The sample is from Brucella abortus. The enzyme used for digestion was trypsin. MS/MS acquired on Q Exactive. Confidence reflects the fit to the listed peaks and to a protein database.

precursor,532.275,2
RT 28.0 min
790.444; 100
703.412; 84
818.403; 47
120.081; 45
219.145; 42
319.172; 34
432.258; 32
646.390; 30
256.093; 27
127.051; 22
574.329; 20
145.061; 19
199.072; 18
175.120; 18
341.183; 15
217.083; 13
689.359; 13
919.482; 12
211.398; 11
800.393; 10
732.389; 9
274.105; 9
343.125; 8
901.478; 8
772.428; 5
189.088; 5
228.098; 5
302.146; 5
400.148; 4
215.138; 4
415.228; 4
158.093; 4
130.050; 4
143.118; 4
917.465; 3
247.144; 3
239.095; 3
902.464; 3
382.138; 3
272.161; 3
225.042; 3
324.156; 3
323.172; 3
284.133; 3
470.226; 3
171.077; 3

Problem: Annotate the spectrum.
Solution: 790.44 y8, 703.41 y7, 319.17 y3, 432.26 y4, 646.39 y6, 256.09 b3-H2O, 127.05 b2-H2O, 145.06 b2, 199.07 int. SE-H2O, 175.12 y1, 217.08 int. SE, 919.48 y9, 274.11 b3, 343.13 b4-H2O, 901.48 y9-H2O, 772.43 y8-H2O, 189.09 int. SE-CO, 302.15 y3-NH3, 400.15 b5-H2O, 215.14 int. IT, 415.23 y4-NH3, 158.09 y1-NH3, 902.46 y9-NH3, 272.16 int. GIT

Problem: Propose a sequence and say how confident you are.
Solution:
1. GSESGITLGSR, probability 0.99